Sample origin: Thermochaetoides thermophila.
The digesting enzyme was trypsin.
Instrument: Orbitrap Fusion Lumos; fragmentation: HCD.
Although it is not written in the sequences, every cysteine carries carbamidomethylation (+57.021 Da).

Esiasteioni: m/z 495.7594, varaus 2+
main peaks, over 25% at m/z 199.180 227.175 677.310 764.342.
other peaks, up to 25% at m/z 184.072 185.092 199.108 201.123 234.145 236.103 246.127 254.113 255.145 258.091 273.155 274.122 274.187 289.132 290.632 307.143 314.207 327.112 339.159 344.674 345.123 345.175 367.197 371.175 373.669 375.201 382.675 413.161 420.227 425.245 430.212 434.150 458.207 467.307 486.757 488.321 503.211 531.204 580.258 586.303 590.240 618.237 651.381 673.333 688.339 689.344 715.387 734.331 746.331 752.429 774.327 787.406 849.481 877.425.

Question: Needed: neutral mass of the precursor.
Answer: A neutral mass of 989.504 Da follows from (m/z − 1.00728) × 2.

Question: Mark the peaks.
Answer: {"SP internal": 185.092, "a2": 199.180, "IS internal": 201.123, "b2": 227.175, "CL-CO internal": 246.127, "PC internal": 258.091, "CL internal": 274.122, "y2-H2O": 289.132, "y4(2+)": 290.632, "y2": 307.143, "b3": 314.207, "SPC-H2O internal": 327.112, "y5(2+)": 339.159, "SPC internal": 345.123, "PCL internal": 371.175, "y6-H2O(2+)": 373.669, "y6(2+)": 382.675, "y3": 420.227, "y7-H2O(2+)": 430.212, "CLC internal": 434.150, "ISPC internal": 458.207, "prec-H2O(2+)": 486.757, "PCLC internal": 531.204, "y4": 580.258, "y5": 677.310, "y6-H2O": 746.331, "y6": 764.342, "y7": 877.425}

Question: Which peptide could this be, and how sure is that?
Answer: LISPCLCK (almost certain, 99%)